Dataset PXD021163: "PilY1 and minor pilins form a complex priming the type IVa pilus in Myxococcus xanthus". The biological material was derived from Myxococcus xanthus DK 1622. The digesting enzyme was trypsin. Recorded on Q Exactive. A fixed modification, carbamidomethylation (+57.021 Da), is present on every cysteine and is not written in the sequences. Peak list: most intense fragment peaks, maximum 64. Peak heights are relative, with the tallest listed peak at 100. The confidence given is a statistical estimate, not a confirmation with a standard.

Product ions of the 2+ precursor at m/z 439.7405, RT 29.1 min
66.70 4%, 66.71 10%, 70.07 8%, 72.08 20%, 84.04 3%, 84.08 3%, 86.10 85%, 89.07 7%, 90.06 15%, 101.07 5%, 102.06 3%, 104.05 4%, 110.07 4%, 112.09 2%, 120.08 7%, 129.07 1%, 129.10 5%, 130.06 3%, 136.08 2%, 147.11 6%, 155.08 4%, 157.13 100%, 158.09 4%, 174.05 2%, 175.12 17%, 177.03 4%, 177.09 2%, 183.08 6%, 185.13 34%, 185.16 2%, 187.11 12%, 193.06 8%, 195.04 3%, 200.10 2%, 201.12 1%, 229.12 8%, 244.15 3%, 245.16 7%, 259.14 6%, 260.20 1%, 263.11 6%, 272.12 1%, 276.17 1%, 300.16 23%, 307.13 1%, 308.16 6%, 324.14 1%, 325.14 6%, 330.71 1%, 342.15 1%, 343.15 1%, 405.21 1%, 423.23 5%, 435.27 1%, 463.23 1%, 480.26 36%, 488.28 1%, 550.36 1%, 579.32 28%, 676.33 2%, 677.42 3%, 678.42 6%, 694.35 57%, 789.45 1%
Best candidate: ALDVGFTR [99%]
Modified residues: none; Molecular formula: C39H63N11O12; Intensity explained: 72%; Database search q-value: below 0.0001; Source protein: Uncharacterized protein (MXAN_0910, Q1DDV2); Position in protein: 419-426; Observed mass: 877.466 Da; Order taken from the database: A1-L2
Matched peaks: 72.08: Imm-V, 86.10: Imm-L/I, 112.09: Imm-R-NH3, 120.08: Imm-F, 157.13: a2, 158.09: y1-NH3, 175.12: y1, 185.13: b2, 201.12: LD-CO internal, 229.12: LD internal, 259.14: y2-NH3, 272.12: DVG internal, 276.17: y2, 300.16: b3, 405.21: VGFT internal, 423.23: y3, 463.23: y4-NH3, 480.26: y4, 579.32: y5, 676.33: y6-H2O, 694.35: y6